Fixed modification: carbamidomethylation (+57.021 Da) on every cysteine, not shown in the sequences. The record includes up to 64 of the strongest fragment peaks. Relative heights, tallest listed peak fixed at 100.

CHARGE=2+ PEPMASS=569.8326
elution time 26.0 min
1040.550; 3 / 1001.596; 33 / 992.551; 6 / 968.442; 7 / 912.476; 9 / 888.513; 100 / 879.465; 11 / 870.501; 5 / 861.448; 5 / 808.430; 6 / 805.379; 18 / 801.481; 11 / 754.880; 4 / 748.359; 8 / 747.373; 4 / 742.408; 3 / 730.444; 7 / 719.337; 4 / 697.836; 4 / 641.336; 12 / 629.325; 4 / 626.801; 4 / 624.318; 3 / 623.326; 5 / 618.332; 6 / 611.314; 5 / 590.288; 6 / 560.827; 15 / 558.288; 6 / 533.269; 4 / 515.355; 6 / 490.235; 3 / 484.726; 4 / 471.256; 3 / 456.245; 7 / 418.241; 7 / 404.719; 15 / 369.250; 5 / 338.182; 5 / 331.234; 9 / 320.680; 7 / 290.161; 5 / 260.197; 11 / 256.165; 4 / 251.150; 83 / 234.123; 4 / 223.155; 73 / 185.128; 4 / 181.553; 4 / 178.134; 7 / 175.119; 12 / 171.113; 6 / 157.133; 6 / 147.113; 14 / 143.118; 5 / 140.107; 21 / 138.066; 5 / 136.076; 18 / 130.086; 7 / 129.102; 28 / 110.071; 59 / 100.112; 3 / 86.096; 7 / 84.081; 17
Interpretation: HLSASQK(+56.03)ALK
How sure: 0.90
Alternative assignments: none in contention
PTMs: propionylation on K7 | Molecular formula: C50H87N15O15 | Calculated monoisotopic mass: 1137.6506 Da | Precursor mass error: +0.0 ppm | Cleavages seen: 8 of 9 | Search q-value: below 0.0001 | Protein: Cytochrome c oxidase subunit 4 isoform 1, mitochondrial (COX4I1, P13073) | Position in protein: 54-63 | Taxon: Homo sapiens
Fragment matches: 147.113 (y1), 260.197 (y2), 331.234 (y3), 515.355 (y4), 730.444 (y6), 801.481 (y7), 888.513 (y8), 1001.596 (y9), 251.150 (b2), 338.182 (b3), 808.430 (b7), 404.719 (b7²⁺), 879.465 (b8), 992.551 (b9), 129.102 (y1-H2O), 130.086 (y1-NH3), 870.501 (y8-H2O), 223.155 (a2), 560.827 (p-H2O²⁺), 157.133 (internal AL-CO), 185.128 (internal AL), 256.165 (internal K(+56.03)A), 369.250 (internal K(+56.03)AL), 471.256 (internal ASQK(+56.03)), 84.081 (immonium K-NH3), 86.096 (immonium L/I), 110.071 (immonium H)

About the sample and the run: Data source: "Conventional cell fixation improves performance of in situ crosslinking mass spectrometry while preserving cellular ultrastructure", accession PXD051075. Species in the dataset: Escherichia coli and Homo sapiens. Sample details: strain: A549; material: cells; treatment: no fixation; dose: 1 mM labeling reagent; time: 30 min labeling; medium: Ham's F-12K with 10% FBS. The peptides come from proteins digested with trypsin. Instrument: Orbitrap Eclipse (fragmentation by HCD).